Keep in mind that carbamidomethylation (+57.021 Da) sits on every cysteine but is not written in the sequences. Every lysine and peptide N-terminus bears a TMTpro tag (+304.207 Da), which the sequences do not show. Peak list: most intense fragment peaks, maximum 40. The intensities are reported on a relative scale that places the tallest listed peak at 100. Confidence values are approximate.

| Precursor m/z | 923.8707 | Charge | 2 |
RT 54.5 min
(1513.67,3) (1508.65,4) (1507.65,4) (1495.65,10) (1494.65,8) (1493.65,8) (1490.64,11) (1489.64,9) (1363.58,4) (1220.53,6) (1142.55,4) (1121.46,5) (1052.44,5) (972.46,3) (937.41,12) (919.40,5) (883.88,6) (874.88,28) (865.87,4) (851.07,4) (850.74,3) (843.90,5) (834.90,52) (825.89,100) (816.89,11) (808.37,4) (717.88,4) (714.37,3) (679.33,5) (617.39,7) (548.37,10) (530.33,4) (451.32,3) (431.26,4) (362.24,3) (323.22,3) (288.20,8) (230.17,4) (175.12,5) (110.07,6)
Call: GS[Phospho]VS[Phospho]DEEMMELR
Confidence: 99%
Modified residues: phosphorylation on S2 and phosphorylation on S4; Chemical formula: C62[13C]7H118N16[15N]2O32P2S2; Explained intensity: 24%; Bonds covered: 7 of 11; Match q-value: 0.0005; Protein match: Plastin-2 (LCP1, P13796); Residues whose order the peaks leave open: S2-S4, M8-E10
Peak annotations:
* 175.12 = y1 +R
* 288.20 = y2 +L
* 679.33 = y5 +MME
* 808.37 = y6 +E
* 937.41 = y7 +E
* 1052.44 = y8 +D
* 362.24 = b1 +G
* 919.40 = y7-H2O
* 1121.46 = y9-H3PO4
* 1220.53 = y10-H3PO4
* 431.26 = b2-H3PO4
* 530.33 = b3-H3PO4
* 874.88 = precursor-H3PO4++

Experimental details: The sample is from Homo sapiens. Digestion enzyme: trypsin. The fragmentation method was HCD, and the measurements were made on Orbitrap Fusion Lumos.